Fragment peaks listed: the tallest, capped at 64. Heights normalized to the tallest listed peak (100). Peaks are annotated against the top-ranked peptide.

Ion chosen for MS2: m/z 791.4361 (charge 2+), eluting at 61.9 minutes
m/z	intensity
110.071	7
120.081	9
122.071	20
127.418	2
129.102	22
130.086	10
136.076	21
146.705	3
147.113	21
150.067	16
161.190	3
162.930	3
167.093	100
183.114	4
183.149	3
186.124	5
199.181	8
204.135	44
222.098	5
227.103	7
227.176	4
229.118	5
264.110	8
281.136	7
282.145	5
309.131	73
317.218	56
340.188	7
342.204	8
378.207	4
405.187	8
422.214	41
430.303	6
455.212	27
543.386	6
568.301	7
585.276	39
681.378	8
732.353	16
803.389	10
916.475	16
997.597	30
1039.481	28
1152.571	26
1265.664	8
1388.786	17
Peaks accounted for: 110.071 = imm(H), 129.102 = y1-18, 130.086 = y1-17, 136.076 = imm(Y), 147.113 = y1, 167.093 = a1, 186.124 = y2-18, 199.181 = internal LI-28, 204.135 = y2, 227.103 = internal PE, 227.176 = internal LI, 229.118 = internal ID, 281.136 = a2, 309.131 = b2, 317.218 = y3, 340.188 = internal PEI, 342.204 = internal IDL, 405.187 = b3-17, 422.214 = b3, 430.303 = y4, 455.212 = internal PEID, 543.386 = y5, 568.301 = internal PEIDL, 585.276 = b4, 681.378 = internal PEIDLI, 997.597 = y9, 1039.481 = b8, 1152.571 = b9, 1265.664 = b10
Candidates, best first:
- (cam)-HNIYPEIDLILGK (low)
- H(cam)NIYPEIDLILGK (very low)
Measured neutral mass: 1580.858 Da

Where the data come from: Sample details: organism: Helicobacter pylori. The digestion used trypsin.